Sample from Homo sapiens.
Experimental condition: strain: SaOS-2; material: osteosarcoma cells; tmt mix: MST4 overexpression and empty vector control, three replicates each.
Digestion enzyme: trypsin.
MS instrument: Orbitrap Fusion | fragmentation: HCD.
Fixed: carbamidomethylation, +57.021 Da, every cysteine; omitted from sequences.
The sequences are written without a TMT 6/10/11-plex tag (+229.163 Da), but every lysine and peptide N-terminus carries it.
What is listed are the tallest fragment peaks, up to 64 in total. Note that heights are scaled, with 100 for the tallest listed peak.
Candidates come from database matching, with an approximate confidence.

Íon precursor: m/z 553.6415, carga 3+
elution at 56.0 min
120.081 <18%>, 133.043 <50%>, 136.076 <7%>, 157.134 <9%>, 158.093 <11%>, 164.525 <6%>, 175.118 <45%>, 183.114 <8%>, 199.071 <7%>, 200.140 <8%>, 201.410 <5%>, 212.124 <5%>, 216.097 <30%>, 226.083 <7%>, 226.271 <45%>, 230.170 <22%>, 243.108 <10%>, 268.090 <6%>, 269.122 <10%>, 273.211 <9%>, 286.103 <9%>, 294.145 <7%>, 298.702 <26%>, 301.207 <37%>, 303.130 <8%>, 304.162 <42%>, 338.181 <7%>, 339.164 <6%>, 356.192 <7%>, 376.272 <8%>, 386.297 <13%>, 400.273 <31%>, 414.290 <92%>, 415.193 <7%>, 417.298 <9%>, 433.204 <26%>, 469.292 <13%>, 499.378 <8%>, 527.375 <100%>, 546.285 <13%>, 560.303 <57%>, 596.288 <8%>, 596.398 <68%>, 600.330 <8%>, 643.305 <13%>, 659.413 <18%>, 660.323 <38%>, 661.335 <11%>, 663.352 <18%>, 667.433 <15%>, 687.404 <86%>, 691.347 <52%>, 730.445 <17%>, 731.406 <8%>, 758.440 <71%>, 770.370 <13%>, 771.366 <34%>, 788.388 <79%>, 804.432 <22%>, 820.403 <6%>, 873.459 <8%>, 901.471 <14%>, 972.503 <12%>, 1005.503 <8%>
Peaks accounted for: {"175.12": "y1", "304.16": "y2", "433.20": "y3", "546.29": "y4", "660.32": "y5", "788.39": "y6", "901.47": "y7", "972.50": "y8", "301.21": "b1", "414.29": "b2", "527.38": "b3", "687.40": "b4", "758.44": "b5", "158.09": "y1-NH3", "415.19": "y3-H2O", "643.31": "y5-NH3", "770.37": "y6-H2O", "771.37": "y6-NH3", "273.21": "a1", "386.30": "a2", "499.38": "a3", "659.41": "a4", "730.45": "a5", "243.11": "int. QN", "356.19": "int. IQN", "133.04": "imm. C(cam)", "230.17": "whole tag"}
Candidate: AILCAIQNLEER
Match confidence: 99%
Calculated mass: 1657.9024 Da | Precursor error: +0.1 ppm | Explained intensity: 60% | Bonds covered: 11 of 11 | Protein's organism: Homo sapiens | Neutral mass: 1657.903 Da